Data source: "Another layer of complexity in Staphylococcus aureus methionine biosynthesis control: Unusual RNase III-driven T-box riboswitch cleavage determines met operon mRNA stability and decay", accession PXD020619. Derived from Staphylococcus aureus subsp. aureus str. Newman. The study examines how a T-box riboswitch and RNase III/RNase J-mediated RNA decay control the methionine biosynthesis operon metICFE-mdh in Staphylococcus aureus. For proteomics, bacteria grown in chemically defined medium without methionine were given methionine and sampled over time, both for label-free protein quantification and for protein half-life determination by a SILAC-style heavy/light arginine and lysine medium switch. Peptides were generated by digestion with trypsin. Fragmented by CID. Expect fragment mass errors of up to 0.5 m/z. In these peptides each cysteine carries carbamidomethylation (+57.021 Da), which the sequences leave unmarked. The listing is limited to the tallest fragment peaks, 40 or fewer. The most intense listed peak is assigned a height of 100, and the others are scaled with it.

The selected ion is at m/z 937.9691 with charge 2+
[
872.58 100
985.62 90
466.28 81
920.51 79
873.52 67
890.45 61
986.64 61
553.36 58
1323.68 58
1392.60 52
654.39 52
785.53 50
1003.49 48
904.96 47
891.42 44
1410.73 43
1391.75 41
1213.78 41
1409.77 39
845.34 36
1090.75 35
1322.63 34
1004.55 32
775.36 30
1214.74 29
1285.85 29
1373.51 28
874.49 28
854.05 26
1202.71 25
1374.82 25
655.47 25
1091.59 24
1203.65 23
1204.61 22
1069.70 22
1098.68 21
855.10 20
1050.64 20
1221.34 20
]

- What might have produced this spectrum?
  DAFQEADILSMTSPITK[Label:13C(6)15N(2)]
Confidence: confident

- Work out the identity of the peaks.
  872.58 = y8 | 985.62 = y9 | 466.28 = y4 | 873.52 = y8 isotope | 890.45 = b8 | 986.64 = y9 isotope | 553.36 = y5 | 654.39 = y6 | 785.53 = y7 | 1003.49 = b9 | 891.42 = b8 isotope | 1213.78 = y11 | 1409.77 = b13 | 845.34 = y15++ | 1322.63 = b12 | 1004.55 = b9 isotope | 1214.74 = y11 isotope | 655.47 = y6 isotope | 1098.68 = y10

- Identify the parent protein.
  Acetolactate synthase (ilvB, A0A0H3K9N7), residues 141 to 157.